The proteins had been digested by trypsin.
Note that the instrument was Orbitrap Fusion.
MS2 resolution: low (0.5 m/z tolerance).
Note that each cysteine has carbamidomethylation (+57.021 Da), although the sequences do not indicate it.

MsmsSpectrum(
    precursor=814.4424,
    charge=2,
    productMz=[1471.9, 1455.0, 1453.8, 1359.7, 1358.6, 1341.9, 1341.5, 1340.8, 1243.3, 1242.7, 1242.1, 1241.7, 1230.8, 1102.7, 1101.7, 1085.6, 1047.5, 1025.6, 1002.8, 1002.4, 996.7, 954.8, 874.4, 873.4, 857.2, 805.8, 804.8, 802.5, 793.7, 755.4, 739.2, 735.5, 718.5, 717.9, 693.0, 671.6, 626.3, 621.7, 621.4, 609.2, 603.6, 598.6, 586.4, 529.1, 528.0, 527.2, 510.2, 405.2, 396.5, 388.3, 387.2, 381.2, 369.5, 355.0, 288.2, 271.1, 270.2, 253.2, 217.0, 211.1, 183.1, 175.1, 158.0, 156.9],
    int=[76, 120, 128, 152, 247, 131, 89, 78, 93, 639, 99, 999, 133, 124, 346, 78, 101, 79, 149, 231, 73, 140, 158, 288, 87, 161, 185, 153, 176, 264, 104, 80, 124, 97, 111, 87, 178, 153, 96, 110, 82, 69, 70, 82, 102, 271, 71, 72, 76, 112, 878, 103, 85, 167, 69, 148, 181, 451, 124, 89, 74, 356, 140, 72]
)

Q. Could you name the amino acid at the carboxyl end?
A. Residue: arginine (R).

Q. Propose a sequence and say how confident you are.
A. LRQEVEAQATDVLR
Probability correct: 0.99
Also possible: none close

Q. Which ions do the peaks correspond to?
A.
- 156.9: y1-H2O
- 175.1: y1
- 253.2: b2-NH3
- 270.2: b2
- 288.2: y2
- 381.2: b3-NH3
- 387.2: y3
- 388.3: y3 13C
- 510.2: b4-NH3
- 527.2: b4
- 528.0: b4 13C
- 586.4: y5-NH3
- 598.6: a5
- 609.2: b5-NH3
- 621.4: b11^2
- 626.3: b5
- 755.4: b6
- 802.5: y7
- 873.4: y8
- 874.4: y8 13C
- 1002.4: y9
- 1025.6: b9
- 1101.7: y10
- 1102.7: y10 13C
- 1230.8: y11
- 1241.7: b11
- 1358.6: y12
- 1359.7: y12 13C
- 1453.8: b13
- 1455.0: b13 13C

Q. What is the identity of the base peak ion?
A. It is b11 at m/z 1241.7: the first 11 residues (LRQEVEAQATD), charge 1+.

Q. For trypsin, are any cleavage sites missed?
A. Cleavage was missed after R2, for a total of 1.

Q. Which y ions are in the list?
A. y1, y2, y3, y7, y8, y9, y10, y11 and y12.

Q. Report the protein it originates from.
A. SH3 domain-containing protein 1 (SH3P1, Q9C865), residues 158 to 171 (other genes whose proteins hold it: 3).